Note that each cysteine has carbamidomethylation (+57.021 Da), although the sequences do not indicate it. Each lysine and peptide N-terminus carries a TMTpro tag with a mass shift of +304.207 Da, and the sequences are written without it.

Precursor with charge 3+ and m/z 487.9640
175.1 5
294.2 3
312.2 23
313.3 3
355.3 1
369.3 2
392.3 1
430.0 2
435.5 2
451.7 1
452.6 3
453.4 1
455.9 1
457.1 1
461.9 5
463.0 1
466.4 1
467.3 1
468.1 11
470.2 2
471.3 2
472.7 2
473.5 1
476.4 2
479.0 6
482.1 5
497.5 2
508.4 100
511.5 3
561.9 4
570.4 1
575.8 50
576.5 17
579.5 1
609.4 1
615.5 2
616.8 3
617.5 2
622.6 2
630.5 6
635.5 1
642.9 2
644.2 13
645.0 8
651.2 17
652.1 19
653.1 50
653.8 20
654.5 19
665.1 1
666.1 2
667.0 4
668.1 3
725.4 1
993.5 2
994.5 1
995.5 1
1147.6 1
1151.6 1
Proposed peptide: KANVEHR
Est. probability: 95%
Chemical formula: C51[13C]14H110N16[15N]4O17; Mass error: -0.5 ppm; Backbone bonds with an ion: 6 of 6; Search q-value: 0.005; Observed mass: 1460.870 Da; Order not fixed by the main ion series: none
Assignments:
175.1	y1 +R
312.2	y2 +H
654.5	y5 +NVE
369.3	b1++ +K
461.9	b3++ +AN
511.5	b4++ +V
575.8	b5++ +E
644.2	b6++ +H
294.2	y2-H2O
482.1	precursor-H2O+++

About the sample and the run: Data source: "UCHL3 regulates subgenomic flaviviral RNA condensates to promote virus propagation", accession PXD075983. Species sampled: Homo sapiens. The sample: strain: HEK293; material: streptavidin pulldown of cell lysate; extract: biotinylated proteins (BASU proximity labelling, streptavidin enrichment); mixed conditions: ZIKV sfRNA-BoxB or control RNA motif, Zika virus or mock infection. Cleavage enzyme: trypsin. The peptide ions were fragmented by CID; the mass spectrometer was Q Exactive HF. MS2 resolution: low (0.5 m/z tolerance).